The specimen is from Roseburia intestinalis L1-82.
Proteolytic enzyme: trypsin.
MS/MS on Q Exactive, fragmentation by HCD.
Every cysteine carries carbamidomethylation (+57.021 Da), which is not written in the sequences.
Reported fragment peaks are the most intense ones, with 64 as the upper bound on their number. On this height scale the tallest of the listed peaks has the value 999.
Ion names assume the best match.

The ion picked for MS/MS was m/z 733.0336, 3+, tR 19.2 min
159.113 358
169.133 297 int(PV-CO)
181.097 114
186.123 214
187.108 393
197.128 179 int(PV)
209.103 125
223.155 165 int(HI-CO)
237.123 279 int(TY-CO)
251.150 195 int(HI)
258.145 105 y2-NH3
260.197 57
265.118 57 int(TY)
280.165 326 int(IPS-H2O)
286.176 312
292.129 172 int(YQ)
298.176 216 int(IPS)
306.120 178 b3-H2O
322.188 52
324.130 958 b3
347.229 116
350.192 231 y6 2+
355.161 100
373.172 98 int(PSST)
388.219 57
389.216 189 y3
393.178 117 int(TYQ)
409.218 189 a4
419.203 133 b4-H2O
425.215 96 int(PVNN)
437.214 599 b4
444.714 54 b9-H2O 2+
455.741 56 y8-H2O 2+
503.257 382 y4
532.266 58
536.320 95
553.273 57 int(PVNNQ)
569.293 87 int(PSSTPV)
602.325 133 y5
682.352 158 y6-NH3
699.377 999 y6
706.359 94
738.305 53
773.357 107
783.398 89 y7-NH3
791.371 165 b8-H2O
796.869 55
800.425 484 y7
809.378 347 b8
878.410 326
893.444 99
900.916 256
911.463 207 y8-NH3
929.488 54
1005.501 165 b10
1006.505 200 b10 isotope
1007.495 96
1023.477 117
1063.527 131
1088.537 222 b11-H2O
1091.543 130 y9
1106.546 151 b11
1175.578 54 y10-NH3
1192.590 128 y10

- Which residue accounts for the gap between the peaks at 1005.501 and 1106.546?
  The difference is 101.045, which corresponds to threonine (T), residue mass 101.048.

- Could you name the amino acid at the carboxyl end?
  Lysine [K].

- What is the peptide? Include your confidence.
  EGHIPSSTPVTYQTPVNNQK
Confidence: almost certain

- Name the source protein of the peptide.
  Plasmin and fibronectin-binding protein A (pfbA, A0AAQ2Z5E0), residues 473 to 492 (shared; other genes: 1).

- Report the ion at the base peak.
  The signal at m/z 699.377 is annotated y6: the last 6 residues (PVNNQK), charge 1+.

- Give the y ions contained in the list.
  y3, y4, y5, y6, y7, y9 and y10.